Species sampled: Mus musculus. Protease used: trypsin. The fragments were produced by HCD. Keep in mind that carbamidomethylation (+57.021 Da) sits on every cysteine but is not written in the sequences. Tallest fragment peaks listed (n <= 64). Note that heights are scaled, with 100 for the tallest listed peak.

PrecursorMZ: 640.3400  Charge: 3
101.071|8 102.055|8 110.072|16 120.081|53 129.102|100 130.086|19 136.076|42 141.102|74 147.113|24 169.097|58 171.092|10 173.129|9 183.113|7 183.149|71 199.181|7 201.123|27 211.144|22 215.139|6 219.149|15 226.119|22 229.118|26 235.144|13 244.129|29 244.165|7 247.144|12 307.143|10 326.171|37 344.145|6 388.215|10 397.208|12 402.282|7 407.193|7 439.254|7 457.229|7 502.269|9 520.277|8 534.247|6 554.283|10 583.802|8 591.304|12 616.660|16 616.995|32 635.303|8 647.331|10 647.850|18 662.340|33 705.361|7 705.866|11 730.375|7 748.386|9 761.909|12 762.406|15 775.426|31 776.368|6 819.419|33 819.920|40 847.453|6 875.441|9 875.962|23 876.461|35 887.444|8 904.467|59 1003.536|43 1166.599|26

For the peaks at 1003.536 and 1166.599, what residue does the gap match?
The residue matching the gap of 163.063 is tyrosine (Y), residue mass 163.063.

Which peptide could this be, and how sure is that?
- APLDLDKYVEIARQCK - 99%

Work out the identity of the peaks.
129.102 is y1-H2O; 141.102 is a2; 183.149 is int(PL-CO); 904.467 is y7; 169.097 is b2; 1003.536 is y8; 136.076 is imm. Y; 819.920 is y13^2 isotope; 326.171 is int(PLD); 876.461 is y14^2 isotope; 819.419 is y13^2; 662.340 is y5; 616.995 is y15^3 isotope; 775.426 is y6; 244.129 is int(DK); 201.123 is int(LD-CO); 1166.599 is y9; 229.118 is int(LD); 147.113 is y1; 875.962 is y14^2; 211.144 is int(PL); 130.086 is y1-NH3; 647.850 is y10^2; 616.660 is y15^3; 762.406 is y12^2 isotope; 591.304 is y4; 397.208 is b4; 761.909 is y12^2; 705.866 is y11^2 isotope; 554.283 is int(PLDLD); 388.215 is y6^2; 307.143 is y2; 502.269 is y8^2; 101.071 is imm. Q; 887.444 is y7-NH3; 583.802 is y9^2; 520.277 is int(LDKY); 102.055 is imm. E; 439.254 is int(PLDL); 705.361 is y11^2; 457.229 is int(LDLD); 407.193 is int(DKY); 344.145 is int(DLD)